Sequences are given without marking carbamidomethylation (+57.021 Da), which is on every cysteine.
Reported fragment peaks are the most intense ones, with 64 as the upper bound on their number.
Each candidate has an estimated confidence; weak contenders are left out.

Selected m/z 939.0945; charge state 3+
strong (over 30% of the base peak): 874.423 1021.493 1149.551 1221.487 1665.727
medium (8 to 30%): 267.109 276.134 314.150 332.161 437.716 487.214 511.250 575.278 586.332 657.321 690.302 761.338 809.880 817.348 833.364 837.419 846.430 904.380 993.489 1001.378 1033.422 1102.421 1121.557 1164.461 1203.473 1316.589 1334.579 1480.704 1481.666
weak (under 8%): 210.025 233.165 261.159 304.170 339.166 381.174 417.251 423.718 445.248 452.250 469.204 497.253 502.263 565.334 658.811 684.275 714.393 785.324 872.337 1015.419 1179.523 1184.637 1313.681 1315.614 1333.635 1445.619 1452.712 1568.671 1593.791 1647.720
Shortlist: {"FRCPEALFQPSFLGMESCGIHETT picked at isotope +1": "highly likely"}
Modified residues: only the fixed ones
Calculated mass: 2813.2611 Da
Matched intensity: 81%
Backbone bonds with an ion: 15 of 23
Residues whose order the peaks leave open: F1-E5, G19-I20, H21-T24
Marked peaks: 1149.55 -> b9+ | 1221.49 -> y11+ | 874.42 -> b7+ | 1665.73 -> y15+ | 1021.49 -> b8+ | 487.21 -> y4+ | 1334.58 -> y12+ | 904.38 -> y8+ | 761.34 -> b6+ | 1121.56 -> a9+ | 276.13 -> FQ internal | 1033.42 -> y9+ | 332.16 -> PSF internal | 314.15 -> PSF-H2O internal | 1164.46 -> y10+ | 833.36 -> y15++ | 817.35 -> y7+ | 575.28 -> b9++ | 437.72 -> b7++ | 657.32 -> y6+ | 1480.70 -> b12+ | 846.43 -> a7+ | 511.25 -> b8++ | 267.11 -> HE internal | 690.30 -> b5+ | 1203.47 -> y11-H2O+ | 1333.64 -> b11+ | 1568.67 -> y14+ | 233.17 -> LF-CO internal | 445.25 -> PSFL internal | 1015.42 -> y9-H2O+ | 1647.72 -> y15-H2O+ | 1315.61 -> b11-H2O+ | 469.20 -> y4-H2O+ | 1452.71 -> a12+ | 1593.79 -> b13+ | 658.81 -> b11-NH3++ | 381.17 -> b6++ | 502.26 -> PSFLG internal | 261.16 -> LF internal

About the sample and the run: Organism of origin: Homo sapiens. Recorded for this sample: material: lung tissue; clinical group: adjacent non-malignant lung tissue; method: nanoLC-MS/MS, Q Exactive Plus, data-dependent, label-free. Fragment ions were generated by HCD.